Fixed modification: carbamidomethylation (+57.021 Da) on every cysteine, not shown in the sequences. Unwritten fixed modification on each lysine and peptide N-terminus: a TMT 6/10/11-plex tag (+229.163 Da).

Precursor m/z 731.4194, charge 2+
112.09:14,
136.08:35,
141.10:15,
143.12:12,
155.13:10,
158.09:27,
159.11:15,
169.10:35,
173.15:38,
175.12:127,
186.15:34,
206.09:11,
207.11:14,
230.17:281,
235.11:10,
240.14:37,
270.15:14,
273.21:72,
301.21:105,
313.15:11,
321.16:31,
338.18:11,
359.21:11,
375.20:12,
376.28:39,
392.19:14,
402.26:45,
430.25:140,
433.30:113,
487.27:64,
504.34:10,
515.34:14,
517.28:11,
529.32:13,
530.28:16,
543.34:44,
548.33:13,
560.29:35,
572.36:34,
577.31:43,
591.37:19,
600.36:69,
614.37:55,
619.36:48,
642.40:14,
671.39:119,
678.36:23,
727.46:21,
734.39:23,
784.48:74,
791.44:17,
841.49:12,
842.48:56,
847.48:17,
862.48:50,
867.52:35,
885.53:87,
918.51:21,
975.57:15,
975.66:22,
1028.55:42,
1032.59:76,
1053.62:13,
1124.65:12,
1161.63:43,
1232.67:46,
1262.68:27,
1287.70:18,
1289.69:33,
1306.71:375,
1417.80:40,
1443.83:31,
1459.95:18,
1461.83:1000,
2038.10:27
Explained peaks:
1461.83 p
230.17 tag ion
430.25 b2
175.12 y1
671.39 b5
301.21 b1
885.53 b7
1032.59 y10
784.48 b6
273.21 a1
600.36 b4
487.27 b3
862.48 y8
402.26 a2
1161.63 y11
577.31 y5
240.14 PAA internal
136.08 immonium Y
867.52 b7-H2O
560.29 y5-NH3
572.36 a4
321.16 y2-NH3
158.09 y1-NH3
678.36 y6
791.44 y7
975.57 y9
392.19 y3-NH3
112.09 immonium R-NH3
270.15 TPA internal
1053.62 b9
1124.65 b10
338.18 y2
Leading candidate: AEGIAITPAAYR, confident, 99%
Formula: C63[13C]4H109N16[15N]O19; Mass error: +3.6 ppm; Bond coverage: 10 of 11; Protein's organism: Cupriavidus necator; Order not shown by the fragments: P8-A9

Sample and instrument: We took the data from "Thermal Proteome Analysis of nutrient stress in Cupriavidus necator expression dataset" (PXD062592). The sample under study is from Cupriavidus necator H16. Recorded for this sample: strain: H16; material: cells. Proteins were digested with trypsin. Measured on Q Exactive. Fragments with a clear isotope pattern were recalculated as singly charged ions.